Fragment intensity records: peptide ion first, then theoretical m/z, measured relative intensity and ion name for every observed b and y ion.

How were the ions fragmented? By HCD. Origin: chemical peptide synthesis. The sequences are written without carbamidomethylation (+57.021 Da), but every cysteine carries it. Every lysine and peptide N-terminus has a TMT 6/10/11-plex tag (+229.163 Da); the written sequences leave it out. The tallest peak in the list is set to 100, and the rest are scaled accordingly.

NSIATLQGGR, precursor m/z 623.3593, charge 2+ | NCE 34
175.119[29] y1+
232.140[2] y2+
289.162[12] y3+
344.213[47] b1+
417.220[9] y4+
431.245[41] b2+
530.305[10] y5+
544.329[43] b3+
615.366[100] b4+
631.352[19] y6+
702.389[42] y7+
716.414[51] b5+
815.473[21] y8+
829.498[27] b6+
902.505[36] y9+
957.557[22] b7+
1014.578[7] b8+
1071.600[14] b9+

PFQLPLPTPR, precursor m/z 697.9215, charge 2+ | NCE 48
175.119[32] y1+
272.172[41] y2+
292.182[3] y5++
327.223[4] b1+
470.272[19] y4+
474.291[46] b2+
583.356[4] y5+
602.350[100] b3+
680.409[20] y6+
715.434[45] b4+
793.493[6] y7+
812.487[6] b5+
921.552[3] y8+
925.571[7] b6+
1068.620[3] y9+

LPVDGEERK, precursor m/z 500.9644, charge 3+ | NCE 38
266.692[12] y2++
331.213[47] y3++
343.254[53] b1+
376.276[48] y1+
424.245[100] y5++
440.307[2] b2+
539.375[8] b3+
579.819[69] y8++
654.402[32] b4+
711.424[6] b5+
840.466[11] b6+
847.484[2] y5+

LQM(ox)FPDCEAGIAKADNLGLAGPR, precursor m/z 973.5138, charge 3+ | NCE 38
175.119[17] y1+
272.172[10] y2+
329.193[19] y3+
343.254[100] b1+
400.230[17] y4+
471.313[81] b2+
513.314[7] y5+
570.336[19] y6+
618.348[21] b3+
670.896[14] y11++
683.420[12] y7+
706.415[19] y12++
762.957[7] y13++
765.417[21] b4+
791.467[14] y14++
797.463[81] y8+
826.986[21] y15++
891.507[5] y16++
912.490[17] y9+
968.507[5] b13++
971.523[29] y17++
977.496[10] b6+
983.527[26] y10+
1029.036[5] y18++
1077.562[26] y19++
1151.097[7] y20++
1340.785[12] y11+
1411.822[10] y12+
1581.927[2] y14+

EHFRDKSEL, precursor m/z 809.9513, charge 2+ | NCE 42
359.213[100] b1+
457.738[11] b5++
496.272[68] b2+
630.849[38] y8++
643.340[36] b3+
705.434[82] y4+
744.404[29] b8++
799.441[18] b4+
820.461[28] y5+
914.468[60] b5+
1123.631[14] y7+
1260.690[18] y8+